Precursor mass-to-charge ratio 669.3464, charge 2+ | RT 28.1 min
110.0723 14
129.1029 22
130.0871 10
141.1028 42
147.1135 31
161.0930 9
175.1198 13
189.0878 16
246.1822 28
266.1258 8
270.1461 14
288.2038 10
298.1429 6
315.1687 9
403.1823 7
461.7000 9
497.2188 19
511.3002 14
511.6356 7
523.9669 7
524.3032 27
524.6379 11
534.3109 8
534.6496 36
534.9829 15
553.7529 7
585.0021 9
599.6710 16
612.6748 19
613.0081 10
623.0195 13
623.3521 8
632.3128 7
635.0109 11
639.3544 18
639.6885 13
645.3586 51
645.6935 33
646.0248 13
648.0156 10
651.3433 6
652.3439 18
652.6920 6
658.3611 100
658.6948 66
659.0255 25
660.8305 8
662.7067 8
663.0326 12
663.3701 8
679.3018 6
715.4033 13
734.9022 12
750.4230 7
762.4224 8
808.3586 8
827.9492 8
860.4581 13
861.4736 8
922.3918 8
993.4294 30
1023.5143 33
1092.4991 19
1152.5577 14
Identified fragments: 147.1135: y1; 246.1822: y2; 860.4581: y8; 1023.5143: y9; 1152.5577: y10; 315.1687: b2; 679.3018: b5; 922.3918: b7; 461.7000: b7^2; 993.4294: b8; 497.2188: b8^2; 1092.4991: b9; 129.1029: y1-H2O; 130.0871: y1-NH3; 298.1429: b2-NH3; 660.8305: precursor-NH3^2
Ranked matches: {"K[Carbamidomethyl]EYSNENAVVK": "85%"}
Elemental formula: C57H92N16O21
Matched intensity: 25%
From protein: Receptor-interacting serine/threonine-protein kinase 1 (RIPK1, Q13546)
Location: 306-316
Neutral mass: 1336.678 Da
Residues the ladder does not order: S4-N5, E6-N7

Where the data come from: Sample source (organism): Homo sapiens. Conditions of this sample: strain: HEK293T; material: cells; genotype: overexpression of Flag-tagged human RIPK1; treatment: anti-Flag pull-down of Flag-RIPK1; extract: anti-Flag immunoprecipitate, in-gel tryptic digest. The enzyme used for digestion was trypsin. Measured on Orbitrap Fusion (HCD).